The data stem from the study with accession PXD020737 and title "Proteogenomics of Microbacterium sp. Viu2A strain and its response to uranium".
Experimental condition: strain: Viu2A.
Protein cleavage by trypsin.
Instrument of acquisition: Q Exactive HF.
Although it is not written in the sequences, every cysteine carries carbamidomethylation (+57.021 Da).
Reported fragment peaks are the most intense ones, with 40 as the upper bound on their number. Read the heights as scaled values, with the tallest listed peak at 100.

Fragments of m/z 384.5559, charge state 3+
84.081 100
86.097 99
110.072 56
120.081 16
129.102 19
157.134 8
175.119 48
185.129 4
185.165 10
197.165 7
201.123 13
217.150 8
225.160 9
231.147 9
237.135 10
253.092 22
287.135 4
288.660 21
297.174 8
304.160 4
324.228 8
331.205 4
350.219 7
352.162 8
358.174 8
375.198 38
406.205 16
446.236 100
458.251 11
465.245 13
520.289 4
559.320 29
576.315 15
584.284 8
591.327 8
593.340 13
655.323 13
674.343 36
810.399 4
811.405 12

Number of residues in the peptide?
10 amino acid residues.

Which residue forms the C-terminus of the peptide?
R (arginine).

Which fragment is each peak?
- y(4), 446.236
- immonium K-NH3, 84.081
- immonium L/I, 86.097
- immonium H, 110.072
- y(1), 175.119
- y(3), 375.198
- y(6), 674.343
- y(5), 559.320
- internal HD, 253.092
- b(5)-NH3 2+, 288.660
- y(7) 2+, 406.205
- b(5)-NH3, 576.315
- b(5), 593.340
- internal LVHD, 465.245
- y(7), 811.405
- internal VH, 237.135
- b(4)-NH3 2+, 231.147
- b(2)-NH3, 225.160
- b(5) 2+, 297.174
- internal VHD, 352.162
- y(3)-NH3, 358.174
- internal IA-CO, 157.134
- b(3)-NH3, 324.228
- internal LVH, 350.219
- y(2), 304.160
- internal IA, 185.129
- y(2)-NH3, 287.135

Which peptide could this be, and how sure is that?
KLVHDIAAER, probability 99%

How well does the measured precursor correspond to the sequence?
The theoretical m/z is 384.5559, which gives an error of 0.0 ppm.

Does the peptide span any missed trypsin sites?
Count: 1. Location: after K1.

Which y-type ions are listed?
y1, y2, y3, y4, y5, y6 and y7.